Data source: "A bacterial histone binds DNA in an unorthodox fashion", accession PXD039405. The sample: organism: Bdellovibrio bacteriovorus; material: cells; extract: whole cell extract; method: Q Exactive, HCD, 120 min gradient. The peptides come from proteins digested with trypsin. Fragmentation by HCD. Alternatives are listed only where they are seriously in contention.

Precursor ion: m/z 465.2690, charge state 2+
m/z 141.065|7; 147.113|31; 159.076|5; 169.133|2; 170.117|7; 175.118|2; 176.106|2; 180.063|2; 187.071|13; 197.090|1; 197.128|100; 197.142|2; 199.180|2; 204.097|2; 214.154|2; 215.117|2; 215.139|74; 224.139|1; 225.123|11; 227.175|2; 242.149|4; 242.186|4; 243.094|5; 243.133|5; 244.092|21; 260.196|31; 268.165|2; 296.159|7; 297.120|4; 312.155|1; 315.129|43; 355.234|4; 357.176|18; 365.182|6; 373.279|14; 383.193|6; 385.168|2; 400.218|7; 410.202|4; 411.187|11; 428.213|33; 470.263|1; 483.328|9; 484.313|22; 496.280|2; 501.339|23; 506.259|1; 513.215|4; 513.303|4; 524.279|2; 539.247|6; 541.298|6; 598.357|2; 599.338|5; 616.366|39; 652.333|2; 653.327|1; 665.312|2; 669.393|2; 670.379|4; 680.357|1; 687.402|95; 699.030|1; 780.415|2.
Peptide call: EIADQLLK (confidence 50%) or EIADQILK (confidence 50%)
Mass alone cannot separate the I and L versions.
Observed mass: 928.523 Da
Ion assignments, assuming the first: y1 = 147.113, internal-AD-CO = 159.076, internal-AD = 187.071, internal-LL-CO = 199.180, internal-QL-CO = 214.154, a2 = 215.139, b2-H2O = 225.123, internal-LL = 227.175, internal-QL = 242.149, y2-H2O = 242.186, b2 = 243.133, internal-DQ = 244.092, y2 = 260.196, b3-H2O = 296.159, internal-ADQ = 315.129, internal-QLL = 355.234, internal-DQL = 357.176, y3 = 373.279, b4-H2O = 411.187, internal-IADQ = 428.213, internal-DQLL = 470.263, y4-H2O = 483.328, y4-NH3 = 484.313, y4 = 501.339, b5-H2O = 539.247, y5-H2O = 598.357, y5-NH3 = 599.338, y5 = 616.366, b6-H2O = 652.333, y6-H2O = 669.393, y6-NH3 = 670.379, y6 = 687.402